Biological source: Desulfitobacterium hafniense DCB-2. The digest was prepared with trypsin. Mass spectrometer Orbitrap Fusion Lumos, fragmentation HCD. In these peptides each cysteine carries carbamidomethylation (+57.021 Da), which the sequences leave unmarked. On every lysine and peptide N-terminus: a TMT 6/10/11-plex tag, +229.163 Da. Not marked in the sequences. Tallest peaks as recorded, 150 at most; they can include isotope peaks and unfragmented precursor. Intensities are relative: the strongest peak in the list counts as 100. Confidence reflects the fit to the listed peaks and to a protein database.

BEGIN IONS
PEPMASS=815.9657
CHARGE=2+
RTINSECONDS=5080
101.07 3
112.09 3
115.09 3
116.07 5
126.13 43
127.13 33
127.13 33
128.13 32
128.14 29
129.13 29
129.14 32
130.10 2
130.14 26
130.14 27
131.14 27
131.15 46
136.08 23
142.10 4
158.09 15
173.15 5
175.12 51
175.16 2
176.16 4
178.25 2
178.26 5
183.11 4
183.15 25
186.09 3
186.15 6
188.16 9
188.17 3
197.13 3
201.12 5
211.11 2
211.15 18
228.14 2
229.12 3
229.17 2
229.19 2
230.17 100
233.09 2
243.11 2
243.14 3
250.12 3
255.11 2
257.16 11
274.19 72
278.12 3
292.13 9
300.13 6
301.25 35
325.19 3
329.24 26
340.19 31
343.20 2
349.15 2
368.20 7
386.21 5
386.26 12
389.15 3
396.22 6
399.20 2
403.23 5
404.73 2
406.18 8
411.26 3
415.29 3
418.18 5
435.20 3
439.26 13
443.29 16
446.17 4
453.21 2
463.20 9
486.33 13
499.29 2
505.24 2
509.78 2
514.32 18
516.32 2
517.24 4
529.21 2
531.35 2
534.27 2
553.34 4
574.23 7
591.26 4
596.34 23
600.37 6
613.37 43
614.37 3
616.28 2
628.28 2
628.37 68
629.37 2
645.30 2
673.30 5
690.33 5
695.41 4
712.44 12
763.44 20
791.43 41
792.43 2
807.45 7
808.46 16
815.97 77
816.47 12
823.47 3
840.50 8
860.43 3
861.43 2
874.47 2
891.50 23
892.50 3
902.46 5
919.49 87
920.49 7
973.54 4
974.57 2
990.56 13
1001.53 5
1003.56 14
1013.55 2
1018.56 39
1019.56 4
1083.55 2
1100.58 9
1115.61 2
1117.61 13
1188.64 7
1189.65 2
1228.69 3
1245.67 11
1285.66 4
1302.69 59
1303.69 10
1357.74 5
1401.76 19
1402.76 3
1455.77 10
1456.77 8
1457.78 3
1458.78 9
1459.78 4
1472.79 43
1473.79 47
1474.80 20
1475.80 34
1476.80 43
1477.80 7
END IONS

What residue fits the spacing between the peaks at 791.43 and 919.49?
Here the gap is 128.06, a match for glutamine (Q) with its residue mass of 128.06.

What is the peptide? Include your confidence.
VGGANYQVPIEVR
Estimated probability: 99%
Other candidates: none found

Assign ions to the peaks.
- 101.07: Imm-Q
- 112.09: Imm-R-NH3
- 126.13: tag reporter
- 127.13: tag reporter
- 127.13: tag reporter
- 128.13: tag reporter
- 128.14: tag reporter
- 129.13: tag reporter
- 129.14: tag reporter
- 130.14: tag reporter
- 130.14: tag reporter
- 131.14: tag reporter
- 131.15: tag reporter
- 136.08: Imm-Y
- 158.09: y1-NH3
- 175.12: y1
- 183.15: internal-PI-CO
- 186.09: internal-AN
- 197.13: internal-VP
- 201.12: internal-EV-CO
- 211.11: internal-EV-H2O
- 211.15: internal-PI
- 228.14: internal-QV
- 229.12: internal-EV
- 230.17: intact tag
- 243.11: internal-GAN
- 243.14: internal-IE
- 250.12: internal-NY-CO
- 257.16: y2-NH3
- 274.19: y2
- 278.12: internal-NY
- 292.13: internal-YQ
- 300.13: internal-GGAN
- 301.25: a1
- 325.19: internal-QVP
- 329.24: b1
- 340.19: internal-PIE
- 349.15: internal-ANY
- 386.21: y3-NH3
- 386.26: b2
- 403.23: y3
- 406.18: internal-NYQ
- 415.29: a3
- 439.26: internal-VPIE
- 443.29: b3
- 486.33: a4
- 499.29: y4-NH3
- 505.24: internal-NYQV
- 514.32: b4
- 516.32: y4
- 596.34: y5-NH3
- 600.37: a5
- 613.37: y5
- 614.37: y5 isotope
- 628.37: b5
- 629.37: b5 isotope
- 695.41: y6-NH3
- 712.44: y6
- 763.44: a6
- 791.43: b6
- 792.43: b6 isotope
- 807.45: prec-NH3++
- 815.97: prec++
- 816.47: prec++ isotope
- 823.47: y7-NH3
- 840.50: y7
- 891.50: a7
- 892.50: a7 isotope
- 902.46: b7-NH3
- 919.49: b7
- 920.49: b7 isotope
- 990.56: a8
- 1001.53: b8-NH3
- 1003.56: y8
- 1018.56: b8
- 1019.56: b8 isotope
- 1100.58: y9-NH3
- 1115.61: b9
- 1117.61: y9
- 1188.64: y10
- 1189.65: y10 isotope
- 1228.69: b10
- 1245.67: y11
- 1285.66: y12-NH3
- 1302.69: y12
- 1303.69: y12 isotope
- 1357.74: b11

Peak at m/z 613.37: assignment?
The ion at m/z 613.37 is y5, corresponding to the last 5 residues (PIEVR), charge 1+.

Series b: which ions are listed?
b1, b2, b3, b4, b5, b6, b7, b8, b9, b10 and b11.

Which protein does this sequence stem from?
Small ribosomal subunit protein uS7 (rpsG, B8G1W2), residues 80 to 92.